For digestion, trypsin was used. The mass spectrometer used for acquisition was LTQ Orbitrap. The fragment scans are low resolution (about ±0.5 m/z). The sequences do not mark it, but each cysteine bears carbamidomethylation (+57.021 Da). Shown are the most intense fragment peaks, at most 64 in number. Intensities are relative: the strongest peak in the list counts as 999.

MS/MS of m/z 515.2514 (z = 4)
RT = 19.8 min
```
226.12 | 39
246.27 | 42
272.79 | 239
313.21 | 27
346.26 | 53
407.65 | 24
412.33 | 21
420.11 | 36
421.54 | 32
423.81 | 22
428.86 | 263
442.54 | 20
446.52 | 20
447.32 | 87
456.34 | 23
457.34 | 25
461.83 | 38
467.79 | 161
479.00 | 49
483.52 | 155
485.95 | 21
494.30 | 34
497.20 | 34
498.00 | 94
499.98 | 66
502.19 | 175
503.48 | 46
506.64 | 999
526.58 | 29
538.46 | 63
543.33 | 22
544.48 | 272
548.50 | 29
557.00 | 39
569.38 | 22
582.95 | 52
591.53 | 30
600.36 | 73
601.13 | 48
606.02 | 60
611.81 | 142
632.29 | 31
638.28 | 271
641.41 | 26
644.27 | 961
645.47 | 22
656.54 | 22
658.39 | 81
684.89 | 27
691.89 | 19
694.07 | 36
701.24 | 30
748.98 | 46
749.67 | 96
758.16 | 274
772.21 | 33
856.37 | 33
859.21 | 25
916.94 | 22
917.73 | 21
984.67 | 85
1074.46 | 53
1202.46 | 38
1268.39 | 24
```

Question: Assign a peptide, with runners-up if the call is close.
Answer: KPSDDDNSSQKPSKPTGNR
Est. probability: 0.99

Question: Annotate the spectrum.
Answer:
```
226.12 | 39 n/a
246.27 | 42 n/a
272.79 | 239 n/a
313.21 | 27 b3
346.26 | 53 y3
407.65 | 24 n/a
412.33 | 21 n/a
420.11 | 36 n/a
421.54 | 32 n/a
423.81 | 22 n/a
428.86 | 263 y8²⁺
442.54 | 20 n/a
446.52 | 20 n/a
447.32 | 87 y4
456.34 | 23 n/a
457.34 | 25 n/a
461.83 | 38 n/a
467.79 | 161 y13³⁺
479.00 | 49 n/a
483.52 | 155 n/a
485.95 | 21 n/a
494.30 | 34 n/a
497.20 | 34 n/a
498.00 | 94 n/a
499.98 | 66 n/a
502.19 | 175 n/a
503.48 | 46 n/a
506.64 | 999 n/a
526.58 | 29 n/a
538.46 | 63 n/a
543.33 | 22 b5
544.48 | 272 y5 or y15³⁺
548.50 | 29 n/a
557.00 | 39 y10²⁺
569.38 | 22 n/a
582.95 | 52 n/a
591.53 | 30 n/a
600.36 | 73 y11²⁺
601.13 | 48 n/a
606.02 | 60 n/a
611.81 | 142 y17³⁺
632.29 | 31 n/a
638.28 | 271 y18-H2O³⁺
641.41 | 26 n/a
644.27 | 961 y12²⁺ or y18³⁺
645.47 | 22 n/a
656.54 | 22 n/a
658.39 | 81 b6
684.89 | 27 n/a
691.89 | 19 n/a
694.07 | 36 b13²⁺
701.24 | 30 n/a
748.98 | 46 n/a
749.67 | 96 y14-H2O²⁺ or b14-NH3²⁺
758.16 | 274 b14²⁺
772.21 | 33 n/a
856.37 | 33 n/a
859.21 | 25 n/a
916.94 | 22 y17²⁺
917.73 | 21 n/a
984.67 | 85 y9
1074.46 | 53 b10
1202.46 | 38 n/a
1268.39 | 24 n/a
```

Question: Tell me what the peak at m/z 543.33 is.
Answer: m/z 543.33 represents b5, namely the first 5 residues (KPSDD), charge 1+.